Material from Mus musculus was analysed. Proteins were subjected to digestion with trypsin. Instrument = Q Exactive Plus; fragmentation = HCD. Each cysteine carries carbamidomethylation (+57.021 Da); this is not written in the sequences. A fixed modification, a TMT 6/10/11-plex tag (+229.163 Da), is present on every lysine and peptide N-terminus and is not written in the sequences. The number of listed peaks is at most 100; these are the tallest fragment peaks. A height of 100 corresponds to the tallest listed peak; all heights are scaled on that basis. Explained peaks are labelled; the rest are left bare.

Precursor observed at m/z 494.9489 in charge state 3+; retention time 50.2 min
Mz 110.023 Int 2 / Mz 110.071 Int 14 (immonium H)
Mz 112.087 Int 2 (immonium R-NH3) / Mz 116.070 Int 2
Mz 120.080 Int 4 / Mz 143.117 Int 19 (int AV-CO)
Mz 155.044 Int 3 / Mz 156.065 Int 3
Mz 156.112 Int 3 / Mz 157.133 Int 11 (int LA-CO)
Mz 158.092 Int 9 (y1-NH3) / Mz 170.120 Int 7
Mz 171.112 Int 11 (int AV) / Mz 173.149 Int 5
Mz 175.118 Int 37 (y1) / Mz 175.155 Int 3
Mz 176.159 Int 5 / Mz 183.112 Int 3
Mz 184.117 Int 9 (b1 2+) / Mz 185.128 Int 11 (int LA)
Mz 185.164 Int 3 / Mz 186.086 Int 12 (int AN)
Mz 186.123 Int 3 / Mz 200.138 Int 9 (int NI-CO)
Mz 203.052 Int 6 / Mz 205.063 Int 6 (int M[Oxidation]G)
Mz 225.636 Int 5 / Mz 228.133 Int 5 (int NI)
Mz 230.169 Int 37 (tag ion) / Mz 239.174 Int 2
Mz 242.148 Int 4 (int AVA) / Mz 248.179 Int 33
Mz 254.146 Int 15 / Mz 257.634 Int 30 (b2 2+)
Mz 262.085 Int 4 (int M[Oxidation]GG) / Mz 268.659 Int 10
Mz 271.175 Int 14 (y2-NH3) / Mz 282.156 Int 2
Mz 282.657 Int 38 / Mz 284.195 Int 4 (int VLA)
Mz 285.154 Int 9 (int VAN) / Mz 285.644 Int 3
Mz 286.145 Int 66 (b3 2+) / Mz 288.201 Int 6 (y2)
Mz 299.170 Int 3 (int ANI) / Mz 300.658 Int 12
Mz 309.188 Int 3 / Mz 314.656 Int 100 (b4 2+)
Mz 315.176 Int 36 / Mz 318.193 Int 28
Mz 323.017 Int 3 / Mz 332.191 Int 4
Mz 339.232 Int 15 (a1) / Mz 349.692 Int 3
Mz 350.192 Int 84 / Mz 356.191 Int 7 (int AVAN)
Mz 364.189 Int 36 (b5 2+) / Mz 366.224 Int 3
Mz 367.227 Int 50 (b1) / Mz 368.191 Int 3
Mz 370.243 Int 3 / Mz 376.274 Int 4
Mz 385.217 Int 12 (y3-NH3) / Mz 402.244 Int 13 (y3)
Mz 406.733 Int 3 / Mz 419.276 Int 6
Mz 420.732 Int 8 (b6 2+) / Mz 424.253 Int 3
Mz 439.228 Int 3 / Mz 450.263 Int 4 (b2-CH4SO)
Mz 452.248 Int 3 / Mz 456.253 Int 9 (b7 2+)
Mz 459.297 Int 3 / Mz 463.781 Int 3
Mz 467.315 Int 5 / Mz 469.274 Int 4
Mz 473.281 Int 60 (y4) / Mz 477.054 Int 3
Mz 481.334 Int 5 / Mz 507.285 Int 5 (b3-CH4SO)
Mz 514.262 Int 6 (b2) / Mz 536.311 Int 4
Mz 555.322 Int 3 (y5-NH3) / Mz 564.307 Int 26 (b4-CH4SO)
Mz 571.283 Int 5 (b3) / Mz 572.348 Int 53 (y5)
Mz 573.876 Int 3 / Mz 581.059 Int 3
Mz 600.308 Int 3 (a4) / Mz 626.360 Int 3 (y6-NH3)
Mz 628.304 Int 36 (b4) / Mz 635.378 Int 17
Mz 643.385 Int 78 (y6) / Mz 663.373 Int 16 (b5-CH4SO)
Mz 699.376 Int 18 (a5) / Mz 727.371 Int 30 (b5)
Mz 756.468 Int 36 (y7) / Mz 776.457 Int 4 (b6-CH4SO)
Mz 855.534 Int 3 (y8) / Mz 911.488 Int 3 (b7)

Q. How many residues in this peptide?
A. The peptide is 12 residues long.

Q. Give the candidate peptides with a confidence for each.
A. HM[Oxidation]GGVLAVANIR (confident, 99%)

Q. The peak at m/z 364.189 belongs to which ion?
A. Ion b5 2+ is the peak at m/z 364.189: the first 5 residues (HMGGV), charge 2+.

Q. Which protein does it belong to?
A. Prolyl endopeptidase (Prep, Q9QUR6), residues 494 to 505.

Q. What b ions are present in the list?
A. b1, b2, b3, b4, b5, b6 and b7.